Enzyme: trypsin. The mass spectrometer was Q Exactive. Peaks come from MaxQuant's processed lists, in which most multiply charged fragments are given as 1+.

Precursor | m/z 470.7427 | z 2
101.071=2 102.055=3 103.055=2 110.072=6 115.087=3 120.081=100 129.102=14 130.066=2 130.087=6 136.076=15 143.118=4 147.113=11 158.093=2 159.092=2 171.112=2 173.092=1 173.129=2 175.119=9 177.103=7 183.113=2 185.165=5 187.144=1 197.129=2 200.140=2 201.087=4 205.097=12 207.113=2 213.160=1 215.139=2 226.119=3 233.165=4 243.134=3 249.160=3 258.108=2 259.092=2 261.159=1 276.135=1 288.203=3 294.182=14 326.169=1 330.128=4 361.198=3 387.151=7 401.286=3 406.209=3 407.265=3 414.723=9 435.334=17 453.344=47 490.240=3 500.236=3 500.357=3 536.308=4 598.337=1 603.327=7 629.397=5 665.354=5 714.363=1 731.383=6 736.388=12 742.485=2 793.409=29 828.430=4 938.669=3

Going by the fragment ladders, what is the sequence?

Precursor record: m/z 470.7427 | charge 2+ | neutral mass 939.471 Da.

y-ion ladder, read starting at the C-terminus, from H2O plus a proton (19.018):
y1 147.113: +128.095 = K
y2 294.182: +147.069 = F
y3 407.265: +113.083 = L/I
y4 536.308: +129.043 = E
y5 665.354: +129.046 = E
y6 736.388: +71.034 = A
y7 793.409: +57.021 = G
End of the y ladder to MH+: 147.07 = F

b series, read from the N-terminus, beginning at a proton (1.007):
b2 205.097: +204.090 = a gap that could be F + G
b3 276.135: +71.038 = A

The matching peptide is FGAEEIFK; 939.470 Da is its calculated mass. These steps cannot tell L from I.

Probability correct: 99%
Fragment ions: y(1) 147.113, y(2) 294.182, y(3) 407.265, y(4) 536.308, y(5) 665.354, y(6) 736.388, y(7) 793.409, b(2) 205.097, b(3) 276.135, y(1)-H2O 129.102, y(1)-NH3 130.087, a(2) 177.103, internal-AE-CO 173.092, internal-AE 201.087, internal-EI-CO 215.139, internal-IF-CO 233.165, internal-EI 243.134, internal-GAE 258.108, internal-EE 259.092, internal-IF 261.159, internal-AEE 330.128, internal-GAEE 387.151, E immonium 102.055, F immonium 120.081